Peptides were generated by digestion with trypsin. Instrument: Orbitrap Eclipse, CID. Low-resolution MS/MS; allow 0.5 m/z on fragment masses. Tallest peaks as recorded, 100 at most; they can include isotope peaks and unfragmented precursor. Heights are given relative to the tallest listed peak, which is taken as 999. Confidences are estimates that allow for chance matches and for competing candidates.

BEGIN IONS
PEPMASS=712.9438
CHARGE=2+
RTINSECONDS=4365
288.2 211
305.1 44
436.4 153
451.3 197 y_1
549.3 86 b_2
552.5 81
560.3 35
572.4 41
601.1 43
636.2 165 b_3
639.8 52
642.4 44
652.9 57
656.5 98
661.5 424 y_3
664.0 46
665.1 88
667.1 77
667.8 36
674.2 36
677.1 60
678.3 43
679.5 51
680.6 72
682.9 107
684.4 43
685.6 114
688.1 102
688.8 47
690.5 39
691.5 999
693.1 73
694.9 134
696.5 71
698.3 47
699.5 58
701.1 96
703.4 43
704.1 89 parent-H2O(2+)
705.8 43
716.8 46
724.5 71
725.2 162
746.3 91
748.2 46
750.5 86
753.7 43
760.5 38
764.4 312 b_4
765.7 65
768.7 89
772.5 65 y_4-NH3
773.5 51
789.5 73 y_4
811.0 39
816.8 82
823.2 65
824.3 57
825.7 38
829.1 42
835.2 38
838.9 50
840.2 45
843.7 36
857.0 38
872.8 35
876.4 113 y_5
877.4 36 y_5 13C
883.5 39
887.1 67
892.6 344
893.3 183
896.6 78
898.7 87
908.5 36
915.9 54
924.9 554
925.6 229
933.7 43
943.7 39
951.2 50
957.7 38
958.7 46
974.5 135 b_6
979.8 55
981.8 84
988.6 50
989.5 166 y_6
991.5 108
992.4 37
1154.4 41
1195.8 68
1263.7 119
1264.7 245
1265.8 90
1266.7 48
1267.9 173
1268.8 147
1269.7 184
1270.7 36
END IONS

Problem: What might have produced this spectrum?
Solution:
1. (+304.21)-MLSQPLK(+304.21), 0.90

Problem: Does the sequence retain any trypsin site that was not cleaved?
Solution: Zero missed sites.